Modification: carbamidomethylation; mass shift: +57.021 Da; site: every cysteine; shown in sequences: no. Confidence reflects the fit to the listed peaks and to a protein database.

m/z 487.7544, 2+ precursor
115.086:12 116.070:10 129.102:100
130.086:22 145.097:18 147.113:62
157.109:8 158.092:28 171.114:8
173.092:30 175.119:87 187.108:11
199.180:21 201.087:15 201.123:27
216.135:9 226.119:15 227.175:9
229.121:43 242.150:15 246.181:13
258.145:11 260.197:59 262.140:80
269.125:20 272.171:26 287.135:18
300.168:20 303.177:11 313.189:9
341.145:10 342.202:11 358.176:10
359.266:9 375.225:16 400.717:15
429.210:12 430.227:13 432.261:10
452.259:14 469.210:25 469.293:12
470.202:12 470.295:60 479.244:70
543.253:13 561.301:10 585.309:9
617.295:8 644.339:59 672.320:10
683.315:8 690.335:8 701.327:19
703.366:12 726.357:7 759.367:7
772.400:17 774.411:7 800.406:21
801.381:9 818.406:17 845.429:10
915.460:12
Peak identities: {"y1": 175.119, "y4": 432.261, "y5": 561.301, "y6": 690.335, "y7": 818.406, "b4": 543.253, "b6": 701.327, "y1-H2O": 157.109, "y1-NH3": 158.092, "y6-H2O": 672.320, "y7-NH3": 801.381, "b6-H2O": 683.315, "parent-NH3++": 479.244, "ASV internal": 258.145}
Peptide call: RQEEASVR (prob. 0.95)
Modifications: none | Formula: C38H67N15O15 | Precursor mass error: +0.1 ppm | Bond coverage: 6 of 7 | Source protein: Phostensin (PPP1R18, Q6NYC8) | Neutral mass: 973.494 Da

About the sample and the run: The sample was sourced from Homo sapiens. The digesting enzyme was trypsin. Acquired on Orbitrap Fusion Lumos with HCD.